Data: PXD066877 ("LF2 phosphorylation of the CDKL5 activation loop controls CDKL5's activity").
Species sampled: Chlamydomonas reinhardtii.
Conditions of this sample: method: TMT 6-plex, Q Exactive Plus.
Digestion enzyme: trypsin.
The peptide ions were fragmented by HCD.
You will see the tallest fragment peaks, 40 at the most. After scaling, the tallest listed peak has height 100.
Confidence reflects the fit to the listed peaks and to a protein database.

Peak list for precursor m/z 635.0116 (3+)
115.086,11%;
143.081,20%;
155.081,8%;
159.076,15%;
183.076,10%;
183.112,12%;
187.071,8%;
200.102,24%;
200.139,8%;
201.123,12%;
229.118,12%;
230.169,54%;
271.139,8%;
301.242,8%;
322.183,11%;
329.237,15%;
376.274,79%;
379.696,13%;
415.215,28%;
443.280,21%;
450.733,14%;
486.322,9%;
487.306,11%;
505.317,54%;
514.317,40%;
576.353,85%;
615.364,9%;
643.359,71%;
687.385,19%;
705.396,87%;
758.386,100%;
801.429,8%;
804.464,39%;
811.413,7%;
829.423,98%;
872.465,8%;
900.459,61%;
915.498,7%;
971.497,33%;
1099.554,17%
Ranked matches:
1. [TMT6plex]-VNAEN[Deamidated]AAAQVEAEK[TMT6plex], probability 0.99
Elemental formula: C75[13C]8H137N19[15N]2O29
Theoretical neutral mass: 1902.0100 Da
Cleavages seen: 13 of 13
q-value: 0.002
Observed mass: 1902.013 Da
Residues the ladder does not order: none
Fragment ions:
  758.386 b5
  829.423 b6
  705.396 y4
  576.353 y3
  376.274 y1
  643.359 b4
  900.459 b7
  505.317 y2
  230.169 whole tag
  514.317 b3
  804.464 y5
  971.497 b8
  200.102 internal AQ
  443.280 b2
  143.081 internal AA
  687.385 y4-H2O
  1099.554 b9
  159.076 internal N[Deamidated]A-CO
  329.237 b1
  229.118 internal VE
  201.123 internal VE-CO
  487.306 y2-H2O
  115.086 internal AA-CO
  486.322 a3
  615.364 a4
  271.139 internal AAQ
  187.071 internal N[Deamidated]A
  872.465 a7
  801.429 a6
  301.242 a1
  811.413 b6-H2O
  915.498 y6-NH3